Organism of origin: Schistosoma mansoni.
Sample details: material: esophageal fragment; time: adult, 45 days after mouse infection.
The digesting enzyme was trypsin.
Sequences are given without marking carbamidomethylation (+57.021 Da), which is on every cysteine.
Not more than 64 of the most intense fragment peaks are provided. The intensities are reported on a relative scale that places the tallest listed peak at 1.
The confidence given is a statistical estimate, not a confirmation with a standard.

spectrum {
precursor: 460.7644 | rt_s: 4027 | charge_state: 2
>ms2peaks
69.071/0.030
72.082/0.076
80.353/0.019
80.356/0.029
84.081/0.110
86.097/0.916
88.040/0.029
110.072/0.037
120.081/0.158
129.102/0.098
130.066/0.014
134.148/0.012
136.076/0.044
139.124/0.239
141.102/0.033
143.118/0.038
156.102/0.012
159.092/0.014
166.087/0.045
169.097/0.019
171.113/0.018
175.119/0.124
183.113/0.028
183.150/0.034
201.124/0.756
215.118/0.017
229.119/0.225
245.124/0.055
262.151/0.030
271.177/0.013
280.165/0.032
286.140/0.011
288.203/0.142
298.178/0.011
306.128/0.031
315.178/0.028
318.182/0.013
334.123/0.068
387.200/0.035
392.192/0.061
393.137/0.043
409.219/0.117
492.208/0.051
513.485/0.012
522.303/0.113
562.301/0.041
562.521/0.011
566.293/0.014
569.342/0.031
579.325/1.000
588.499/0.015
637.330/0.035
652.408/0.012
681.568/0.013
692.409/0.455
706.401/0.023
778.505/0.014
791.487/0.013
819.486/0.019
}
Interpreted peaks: 86.10 [immonium L/I]; 88.04 [a(1)]; 120.08 [immonium F]; 143.12 [int IG-CO]; 171.11 [int IG]; 175.12 [y(1)]; 201.12 [a(2)]; 229.12 [b(2)]; 245.12 [y(2)-NH3]; 262.15 [y(2)]; 318.18 [int GLF]; 392.19 [y(3)-NH3]; 409.22 [y(3)]; 522.30 [y(4)]; 562.30 [y(5)-NH3]; 579.33 [y(5)]; 692.41 [y(6)]
Assignment: DLIGLFSR, secure
Mods: none
Formula: C42H69N11O12
Precursor error: +1.7 ppm
Share of listed intensity explained: 72%
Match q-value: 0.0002
From protein: Heterogeneous nuclear ribonucleoprotein l (Hnrnp l), putative (A0A3Q0KBW8)
Position in protein: 62-69
Organism: Schistosoma mansoni
Measured neutral mass: 919.514 Da